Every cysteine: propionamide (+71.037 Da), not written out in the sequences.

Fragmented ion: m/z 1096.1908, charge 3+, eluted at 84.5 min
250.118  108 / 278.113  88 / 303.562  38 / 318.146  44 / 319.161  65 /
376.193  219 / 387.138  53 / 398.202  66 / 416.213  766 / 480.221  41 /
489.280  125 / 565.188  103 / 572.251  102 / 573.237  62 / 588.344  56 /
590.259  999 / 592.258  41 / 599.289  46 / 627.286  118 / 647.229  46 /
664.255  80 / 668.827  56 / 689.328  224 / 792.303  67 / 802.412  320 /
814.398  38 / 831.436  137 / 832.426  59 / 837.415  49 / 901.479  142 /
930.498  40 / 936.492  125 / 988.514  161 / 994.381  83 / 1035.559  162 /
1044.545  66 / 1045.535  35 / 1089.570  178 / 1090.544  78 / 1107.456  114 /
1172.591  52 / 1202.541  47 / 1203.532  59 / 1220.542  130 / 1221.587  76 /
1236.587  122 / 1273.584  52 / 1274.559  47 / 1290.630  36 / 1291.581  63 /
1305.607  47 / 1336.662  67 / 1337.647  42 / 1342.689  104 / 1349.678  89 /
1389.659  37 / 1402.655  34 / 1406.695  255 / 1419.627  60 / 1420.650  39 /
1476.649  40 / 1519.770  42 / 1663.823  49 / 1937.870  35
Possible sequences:
- NYDGDVQSDILAQGFGSLGLM(+15.99)TSVLVCPDGK	confident, 99%
Modifications: oxidation on M21
Chemical formula: C141H224N36O50S2
Calculated mass: 3285.5533 Da
Share of listed intensity explained: 73%
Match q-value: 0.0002
From protein: Isocitrate dehydrogenase [NADP], mitochondrial (IDH2, Q04467)
Organism: Bos taurus
Matched peaks: y3 (319.161); y4 (416.213); y5 (590.259); y6 (689.328); y7 (802.412); y8 (901.479); y9 (988.514); y10 (1089.570); y11 (1236.587); y12 (1349.678); y13 (1406.695); y14 (1519.770); y16 (1663.823); y16(2+) (832.426); y21(2+) (1090.544); b2 (278.113); b5 (565.188); b6 (664.255); b7 (792.303); b9 (994.381); b10 (1107.456); b11 (1220.542); b12 (1291.581); b13 (1419.627); b14 (1476.649); b19 (1937.870); y4-H2O (398.202); y5-H2O (572.251); y5-NH3 (573.237); y11-CH4SO (1172.591); y13-NH3 (1389.659); b6-NH3 (647.229); b11-H2O (1202.541); b11-NH3 (1203.532); b12-H2O (1273.584); b12-NH3 (1274.559); a2 (250.118); GLM(+15.99) internal (318.146)

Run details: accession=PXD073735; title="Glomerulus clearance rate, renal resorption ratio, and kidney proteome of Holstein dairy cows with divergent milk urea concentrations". The biological material was derived from Bos taurus. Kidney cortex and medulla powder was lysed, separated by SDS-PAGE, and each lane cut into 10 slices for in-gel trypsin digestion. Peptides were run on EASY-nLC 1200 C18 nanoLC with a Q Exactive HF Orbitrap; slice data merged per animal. Conditions of this sample: strain: German Holstein; material: kidney cortex and medulla; medium: total mixed ration, 15% crude protein. The protease here was trypsin. Measurements were performed with Q Exactive HF as the instrument.